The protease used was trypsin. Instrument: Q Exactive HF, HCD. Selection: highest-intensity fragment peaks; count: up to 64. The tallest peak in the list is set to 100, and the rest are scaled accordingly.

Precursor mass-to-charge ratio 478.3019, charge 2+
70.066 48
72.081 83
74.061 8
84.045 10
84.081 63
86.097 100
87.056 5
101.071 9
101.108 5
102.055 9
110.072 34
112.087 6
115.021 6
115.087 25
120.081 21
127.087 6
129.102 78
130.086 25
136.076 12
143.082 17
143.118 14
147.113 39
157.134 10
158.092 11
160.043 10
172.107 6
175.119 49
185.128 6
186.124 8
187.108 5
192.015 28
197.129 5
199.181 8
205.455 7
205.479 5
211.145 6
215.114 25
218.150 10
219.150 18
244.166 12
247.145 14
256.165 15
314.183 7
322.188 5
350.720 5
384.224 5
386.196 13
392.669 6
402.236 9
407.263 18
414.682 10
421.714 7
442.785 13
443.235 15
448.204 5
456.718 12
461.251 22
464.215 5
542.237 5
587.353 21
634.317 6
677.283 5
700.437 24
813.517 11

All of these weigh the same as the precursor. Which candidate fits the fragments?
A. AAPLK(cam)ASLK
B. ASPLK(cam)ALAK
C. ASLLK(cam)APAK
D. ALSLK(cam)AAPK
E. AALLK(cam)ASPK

It's E: AALLK(cam)ASPK. Compare the matched b and y ions: 5 for A, 3 for B, 3 for C, 4 for D and 11 for E.

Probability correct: 90%
Fragment annotation: 70.066 -> imm. P | 84.081 -> imm. K-NH3 | 86.097 -> imm. L/I | 101.108 -> imm. K | 115.087 -> a2+ | 129.102 -> y1-H2O+ | 130.086 -> y1-NH3+ | 143.082 -> b2+ | 147.113 -> y1+ | 244.166 -> y2+ | 256.165 -> b3+ | 350.720 -> y6++ | 384.224 -> y4-H2O+ | 402.236 -> y4+ | 407.263 -> y7++ | 442.785 -> y8++ | 587.353 -> y5+ | 700.437 -> y6+ | 813.517 -> y7+